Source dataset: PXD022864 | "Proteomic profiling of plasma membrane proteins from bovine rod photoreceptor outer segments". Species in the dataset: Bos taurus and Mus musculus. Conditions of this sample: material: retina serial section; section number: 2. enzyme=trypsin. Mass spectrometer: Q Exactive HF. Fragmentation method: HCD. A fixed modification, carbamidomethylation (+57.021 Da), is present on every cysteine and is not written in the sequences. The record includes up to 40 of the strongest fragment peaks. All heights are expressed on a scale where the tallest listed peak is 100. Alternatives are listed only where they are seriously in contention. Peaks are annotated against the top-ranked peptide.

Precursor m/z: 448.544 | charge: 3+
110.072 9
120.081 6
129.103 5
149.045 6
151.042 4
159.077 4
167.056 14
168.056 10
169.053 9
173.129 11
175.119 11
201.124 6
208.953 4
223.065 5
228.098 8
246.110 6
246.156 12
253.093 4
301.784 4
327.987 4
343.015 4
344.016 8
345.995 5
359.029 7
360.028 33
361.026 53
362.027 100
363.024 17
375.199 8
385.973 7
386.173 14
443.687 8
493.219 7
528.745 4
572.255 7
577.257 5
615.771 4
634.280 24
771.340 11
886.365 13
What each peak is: 175.12 = y1 +R | 246.16 = y2 +A | 375.20 = y3 +E | 577.26 = y5 +SD | 634.28 = y6 +G | 771.34 = y7 +H | 386.17 = y7^2 | 886.37 = y8 +D | 443.69 = y8^2 | 493.22 = y9^2 +V | 528.75 = y10^2 +A | 572.26 = y11^2 +S | 615.77 = y12^2 +S | 201.12 = b2 +LS | 173.13 = a2 | 228.10 = SSA-H2O internal | 246.11 = SSA internal | 110.07 = immonium H
Peptide call: LSSAVDHGSDEAR [99%]
Modified residues: none
Formula: C53H86N18O23
Matched intensity: 35%
Cleavages seen: 11 of 12
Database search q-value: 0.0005
Protein: T-complex protein 1 subunit beta (Cct2, P80314)
Position in protein: 142-154
Residues the ladder does not order: S9-D10